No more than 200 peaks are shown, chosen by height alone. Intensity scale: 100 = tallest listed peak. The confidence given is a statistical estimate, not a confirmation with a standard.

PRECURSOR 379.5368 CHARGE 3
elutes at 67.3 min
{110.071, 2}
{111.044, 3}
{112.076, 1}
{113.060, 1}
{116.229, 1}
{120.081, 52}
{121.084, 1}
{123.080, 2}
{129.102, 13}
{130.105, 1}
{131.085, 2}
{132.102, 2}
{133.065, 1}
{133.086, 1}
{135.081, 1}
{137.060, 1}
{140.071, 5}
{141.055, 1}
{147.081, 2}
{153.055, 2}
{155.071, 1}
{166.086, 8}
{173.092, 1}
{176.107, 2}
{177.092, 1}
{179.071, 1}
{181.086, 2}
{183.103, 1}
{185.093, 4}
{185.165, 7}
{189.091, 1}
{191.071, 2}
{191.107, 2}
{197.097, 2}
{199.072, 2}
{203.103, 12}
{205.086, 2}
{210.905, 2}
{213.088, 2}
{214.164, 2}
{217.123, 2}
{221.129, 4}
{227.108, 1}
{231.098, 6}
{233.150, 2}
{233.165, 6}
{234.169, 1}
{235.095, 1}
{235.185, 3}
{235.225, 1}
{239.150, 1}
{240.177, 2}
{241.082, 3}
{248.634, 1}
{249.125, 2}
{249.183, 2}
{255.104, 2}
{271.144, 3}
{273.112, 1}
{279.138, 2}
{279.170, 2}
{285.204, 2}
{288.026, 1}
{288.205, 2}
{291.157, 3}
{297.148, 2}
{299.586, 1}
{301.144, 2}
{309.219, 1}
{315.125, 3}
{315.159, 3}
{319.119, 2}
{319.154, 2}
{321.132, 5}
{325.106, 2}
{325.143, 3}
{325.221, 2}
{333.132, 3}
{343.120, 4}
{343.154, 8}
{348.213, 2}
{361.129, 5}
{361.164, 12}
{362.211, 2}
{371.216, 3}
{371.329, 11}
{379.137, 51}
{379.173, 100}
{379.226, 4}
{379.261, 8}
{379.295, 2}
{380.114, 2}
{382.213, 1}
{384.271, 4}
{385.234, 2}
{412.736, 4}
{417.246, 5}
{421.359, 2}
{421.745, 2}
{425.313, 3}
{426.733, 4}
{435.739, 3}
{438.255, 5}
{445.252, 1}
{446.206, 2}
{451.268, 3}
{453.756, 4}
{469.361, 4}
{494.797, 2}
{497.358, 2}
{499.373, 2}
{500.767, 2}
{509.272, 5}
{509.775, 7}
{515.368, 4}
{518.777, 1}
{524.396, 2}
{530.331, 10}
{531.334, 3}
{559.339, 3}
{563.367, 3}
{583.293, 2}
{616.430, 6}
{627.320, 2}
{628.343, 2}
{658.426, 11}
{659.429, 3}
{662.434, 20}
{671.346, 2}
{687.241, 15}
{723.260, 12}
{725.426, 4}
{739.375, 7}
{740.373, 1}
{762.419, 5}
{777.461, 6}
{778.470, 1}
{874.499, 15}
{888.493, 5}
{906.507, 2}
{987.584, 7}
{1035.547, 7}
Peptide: TEEDVRKLF
How sure: 99%
Next best: none found
Mods: none
Intensity explained: 21%
Precursor neutral mass: 1135.589 Da
Order not shown by the fragments: R6-K7
Assignments: 120.08 (Imm-F), 121.08 (Imm-F iso1), 166.09 (y1), 203.10 (a2), 213.09 (b2-H2O), 231.10 (b2), 279.17 (y2), 384.27 (int. VRK), 453.76 (y7(2+)), 497.36 (int. VRKL), 509.27 (y8-H2O(2+)), 563.37 (y4), 662.43 (y5), 777.46 (y6), 778.47 (y6 iso1), 888.49 (y7-H2O), 906.51 (y7), 1035.55 (y8)

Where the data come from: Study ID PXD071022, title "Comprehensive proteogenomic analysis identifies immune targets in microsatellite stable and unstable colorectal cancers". Origin (species): Homo sapiens. These are peptides measured without any protease digest. Instrument = Orbitrap Ascend.